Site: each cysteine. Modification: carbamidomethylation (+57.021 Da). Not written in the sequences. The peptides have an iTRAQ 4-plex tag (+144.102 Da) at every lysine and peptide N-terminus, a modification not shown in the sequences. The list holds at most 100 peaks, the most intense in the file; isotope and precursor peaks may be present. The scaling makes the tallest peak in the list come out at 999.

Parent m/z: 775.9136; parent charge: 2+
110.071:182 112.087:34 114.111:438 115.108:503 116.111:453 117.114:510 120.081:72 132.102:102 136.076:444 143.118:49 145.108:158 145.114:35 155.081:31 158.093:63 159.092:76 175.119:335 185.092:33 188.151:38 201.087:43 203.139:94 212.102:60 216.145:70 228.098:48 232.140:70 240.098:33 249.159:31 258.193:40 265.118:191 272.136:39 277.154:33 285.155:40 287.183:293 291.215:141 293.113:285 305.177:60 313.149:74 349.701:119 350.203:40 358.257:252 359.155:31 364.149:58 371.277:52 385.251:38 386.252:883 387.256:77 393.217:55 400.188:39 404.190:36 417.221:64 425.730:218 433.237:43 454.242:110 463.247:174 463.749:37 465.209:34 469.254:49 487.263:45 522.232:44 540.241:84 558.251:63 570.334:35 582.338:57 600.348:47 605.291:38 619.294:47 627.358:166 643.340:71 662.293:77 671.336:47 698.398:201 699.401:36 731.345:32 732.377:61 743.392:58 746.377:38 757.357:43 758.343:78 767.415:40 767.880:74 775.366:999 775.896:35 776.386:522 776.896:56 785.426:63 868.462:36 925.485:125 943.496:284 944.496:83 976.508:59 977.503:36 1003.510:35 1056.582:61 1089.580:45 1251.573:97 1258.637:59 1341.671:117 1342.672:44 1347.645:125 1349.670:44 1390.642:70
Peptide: AAVPSGASTGIYEAL [0.99]
Modified residues: only the fixed ones
Molecular formula: C66[13C]3H111N16[15N]O23
Monoisotopic mass: 1549.8110 Da
Mass error: +1.1 ppm
Intensity explained: 46%
Backbone bonds with an ion: 11 of 14
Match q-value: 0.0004
Observed mass: 1549.813 Da
Cleavage: one end was not made by the enzyme
Residues the ladder does not order: P4-S5, T9-G10, Y12-E13
Labelled peaks: 114.111 tag reporter; 115.108 tag reporter; 116.111 tag reporter; 117.114 tag reporter; 132.102 y1; 136.076 imm. Y; 145.108 whole tag; 188.151 a1; 203.139 y2; 216.145 b1; 287.183 b2; 313.149 int. PSGA; 358.257 a3; 364.149 int. YEA; 386.252 b3; 387.256 b3 iso1; 570.334 b5; 627.358 b6; 698.398 b7; 699.401 b7 iso1; 767.415 b8-H2O; 785.426 b8; 868.462 b9-H2O; 925.485 b10-H2O; 943.496 b10; 944.496 b10 iso1; 1056.582 b11

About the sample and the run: Source species: Mus musculus. Experimental condition: material: sperm; itraq mix: Cmtm4 knockout and wild type. The digest was prepared with trypsin. Mass spectrometer: Q Exactive.